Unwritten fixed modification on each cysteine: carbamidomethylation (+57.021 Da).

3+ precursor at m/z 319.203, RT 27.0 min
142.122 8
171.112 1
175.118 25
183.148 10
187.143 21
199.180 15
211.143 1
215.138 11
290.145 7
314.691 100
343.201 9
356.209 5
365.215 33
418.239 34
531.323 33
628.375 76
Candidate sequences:
#1 IITPLKDR - high, 98%
Chemical formula: C43H78N12O12
Calculated mass: 954.5862 Da
Matched intensity: 95%
Precursor neutral mass: 954.587 Da
Fragment ions: y5++ at 314.69, y5 at 628.38, y3 at 418.24, y4 at 531.32, y6++ at 365.22, y1 at 175.12, internal IT-CO at 187.14, a2 at 199.18, internal IT at 215.14, internal PL-CO at 183.15, y2 at 290.15, y6-H2O++ at 356.21, internal PL at 211.14

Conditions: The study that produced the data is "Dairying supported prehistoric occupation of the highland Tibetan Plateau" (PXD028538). Calculus demineralized in EDTA, SP3 protocol (GuHCl, TCEP, CAA, magnetic beads), trypsin digestion, C18 StageTip desalting; nanoACQUITY C18 HSS T3 nanoLC, Q Exactive DDA top-12 HCD, positive mode. Proteins were cut into peptides with trypsin. Acquisition was done on Q Exactive.